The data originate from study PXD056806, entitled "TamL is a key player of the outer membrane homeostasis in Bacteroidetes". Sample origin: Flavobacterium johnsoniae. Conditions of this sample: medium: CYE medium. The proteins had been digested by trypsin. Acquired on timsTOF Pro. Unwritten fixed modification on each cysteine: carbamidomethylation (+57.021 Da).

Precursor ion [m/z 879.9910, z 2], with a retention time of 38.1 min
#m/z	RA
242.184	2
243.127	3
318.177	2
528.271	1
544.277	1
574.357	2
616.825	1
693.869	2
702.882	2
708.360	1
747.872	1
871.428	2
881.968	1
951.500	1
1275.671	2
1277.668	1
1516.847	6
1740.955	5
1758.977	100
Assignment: IEIKPQVDKYNINGK (0.90)
Elemental formula: C79H131N21O24 | Calculated monoisotopic mass: 1757.9676 Da | Explained intensity: 85% | Bond coverage: 5 of 14 | Protein: Adenosylhomocysteinase (ahcY, A5FJK3) | Protein's organism: Flavobacterium johnsoniae | Observed mass: 1757.967 Da | Residues the ladder does not order: I1-E2, I3-K4, P5-V7, D8-K9, Y10-I12, N13-K15
Explained peaks:
318.177  y3 +NGK
708.360  y6 +YNI
951.500  y8 +DK
1275.671  y11 +PQV
1516.847  y13 +IK
528.271  y5-NH3
693.869  y12-NH3^2+
1758.977  prec